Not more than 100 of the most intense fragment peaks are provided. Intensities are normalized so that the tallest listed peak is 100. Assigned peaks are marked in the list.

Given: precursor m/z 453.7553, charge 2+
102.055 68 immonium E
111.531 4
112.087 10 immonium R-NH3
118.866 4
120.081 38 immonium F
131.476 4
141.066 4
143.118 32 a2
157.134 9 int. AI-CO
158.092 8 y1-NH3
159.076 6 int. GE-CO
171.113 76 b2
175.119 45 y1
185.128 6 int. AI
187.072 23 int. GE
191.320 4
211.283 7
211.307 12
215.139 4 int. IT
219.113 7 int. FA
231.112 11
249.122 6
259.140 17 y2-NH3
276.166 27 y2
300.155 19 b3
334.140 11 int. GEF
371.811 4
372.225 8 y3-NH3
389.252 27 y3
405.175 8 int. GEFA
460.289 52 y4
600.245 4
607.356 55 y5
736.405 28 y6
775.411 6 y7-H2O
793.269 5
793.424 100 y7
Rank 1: LGEFAITR (prob. 0.99)
Modified residues: none
Theoretical neutral mass: 905.4971 Da
Matched intensity: 91%
Cleavages seen: 7 of 7
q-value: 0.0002
Protein: Small ribosomal subunit protein uS19 (rpsS, Q0K623)
Location: 71-78
Protein's organism: Cupriavidus necator
Precursor neutral mass: 905.496 Da
Order not fixed by the main ion series: none

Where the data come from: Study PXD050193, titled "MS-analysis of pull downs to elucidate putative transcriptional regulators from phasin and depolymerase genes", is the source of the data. The sample comes from Cupriavidus necator H16. Sample conditions: strain: Re2058/pCB113 (derived from H16); material: promoter pull-down eluate from crude protein extract; medium: mineral salts medium with canola oil and urea; treatment: promoter DNA pull-down. The proteins had been digested by trypsin. Acquired on Q Exactive HF. The software merged each recognised isotope cluster into one peak at charge 1.